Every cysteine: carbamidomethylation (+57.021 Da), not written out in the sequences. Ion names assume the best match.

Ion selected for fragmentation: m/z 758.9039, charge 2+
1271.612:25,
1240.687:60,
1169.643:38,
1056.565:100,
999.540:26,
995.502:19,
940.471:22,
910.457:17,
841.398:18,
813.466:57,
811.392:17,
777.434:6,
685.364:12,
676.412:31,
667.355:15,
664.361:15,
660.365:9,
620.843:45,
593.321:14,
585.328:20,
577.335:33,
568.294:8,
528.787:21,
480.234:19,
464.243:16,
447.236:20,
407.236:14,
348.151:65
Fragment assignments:
y(3) +W[Dioxidation]VK	464.243
y(4) +I	577.335
y(5) +V	676.412
y(6) +H	813.466
y(6)^2	407.236
y(7) +W	999.540
y(8) +G	1056.565
y(8)^2	528.787
y(9) +L	1169.643
y(9)^2	585.328
y(10) +A	1240.687
y(10)^2	620.843
y(11)^2 +E	685.364
b(3) +FEA	348.151
b(7)	841.398
b(8) +V	940.471
b(10) +IW[Dioxidation]	1271.612
internal GWHV	480.234
Suggested sequence: FEALGWHVIW[Dioxidation]VK (prob. 0.90)
Modified residues: dioxidation on W10; Formula: C75H105N17O17; Precursor mass error: +3.8 ppm; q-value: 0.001; Neutral mass: 1515.793 Da; Order not fixed by the main ion series: V11-K12

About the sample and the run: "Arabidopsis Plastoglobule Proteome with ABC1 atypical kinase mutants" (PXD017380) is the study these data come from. The sample comes from Arabidopsis thaliana. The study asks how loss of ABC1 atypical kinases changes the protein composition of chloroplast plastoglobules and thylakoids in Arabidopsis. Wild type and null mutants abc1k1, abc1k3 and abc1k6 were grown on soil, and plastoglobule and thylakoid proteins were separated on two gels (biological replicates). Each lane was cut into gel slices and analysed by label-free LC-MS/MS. Sample details: strain: Col-0; time: 2.5 weeks growth; medium: soil, 16 hour photoperiod. The proteins had been digested by trypsin. The data come from Q Exactive.